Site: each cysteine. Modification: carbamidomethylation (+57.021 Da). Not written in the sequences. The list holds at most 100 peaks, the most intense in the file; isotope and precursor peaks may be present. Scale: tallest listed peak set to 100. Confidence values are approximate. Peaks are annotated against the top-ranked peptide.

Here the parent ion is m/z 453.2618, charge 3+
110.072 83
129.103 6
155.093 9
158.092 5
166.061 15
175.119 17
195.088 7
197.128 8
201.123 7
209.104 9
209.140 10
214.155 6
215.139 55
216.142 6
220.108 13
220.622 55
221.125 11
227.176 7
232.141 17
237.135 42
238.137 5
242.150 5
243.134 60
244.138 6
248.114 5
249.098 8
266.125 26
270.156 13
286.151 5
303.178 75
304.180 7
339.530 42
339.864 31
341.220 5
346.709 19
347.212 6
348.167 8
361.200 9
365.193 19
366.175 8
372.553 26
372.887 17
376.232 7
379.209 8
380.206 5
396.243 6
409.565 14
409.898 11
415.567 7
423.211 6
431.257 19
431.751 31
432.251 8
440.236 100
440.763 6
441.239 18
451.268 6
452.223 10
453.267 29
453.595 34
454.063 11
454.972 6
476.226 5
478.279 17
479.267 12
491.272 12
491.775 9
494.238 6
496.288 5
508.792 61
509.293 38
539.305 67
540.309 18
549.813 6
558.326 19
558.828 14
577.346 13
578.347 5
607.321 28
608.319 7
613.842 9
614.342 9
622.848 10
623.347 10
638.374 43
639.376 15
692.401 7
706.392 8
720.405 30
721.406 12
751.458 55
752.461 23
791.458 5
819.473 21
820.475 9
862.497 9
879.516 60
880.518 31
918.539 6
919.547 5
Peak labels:
mz,ion
175.119,y1
232.141,y2
303.178,y3
440.236,y4
220.622,y4^2
539.305,y5
270.156,y5^2
638.374,y6
751.458,y7
376.232,y7^2
879.516,y8
508.792,y9^2
339.530,y9^3
558.326,y10^2
372.553,y10^3
622.848,y11^2
415.567,y11^3
243.134,b2
607.321,b5
720.405,b6
819.473,b7
918.539,b8
158.092,y1-17
286.151,y3-17
423.211,y4-17
862.497,y8-17
431.751,y8-17^2
549.813,y10-17^2
613.842,y11-18^2
215.139,a2
209.104,HA internal
209.140,VH-28 internal
214.155,QL-28 internal
237.135,VH internal
242.150,QL internal
266.125,HQ internal
341.220,QLV internal
348.167,EVH-18 internal
365.193,VHQ internal
366.175,EVH internal
379.209,HQL internal
478.279,VHQL internal
494.238,EVHQ internal
110.072,imm. H
216.142,a2 13C
221.125,y4^2 13C
238.137,VH internal 13C
244.138,b2 13C
304.180,y3 13C
339.864,y9^3 13C
372.887,y10^3 13C
432.251,y8-17^2 13C
441.239,y4 13C
509.293,y9^2 13C
540.309,y5 13C
558.828,y10^2 13C
608.319,b5 13C
614.342,y11-18^2 13C
623.347,y11^2 13C
639.376,y6 13C
721.406,b6 13C
752.461,y7 13C
820.475,b7 13C
880.518,y8 13C
919.547,b8 13C
Best match: LEVHQLVVHAGR
P(correct): 99%
Alternative assignments: none found
Mods: none
Molecular formula: C60H100N20O16
Precursor error: +0.7 ppm
Backbone bonds with an ion: 11 of 11
Protein: Zinc finger protein 574 (ZNF574, Q6ZN55)

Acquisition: The sample was taken from Homo sapiens. Fragmentation used: HCD.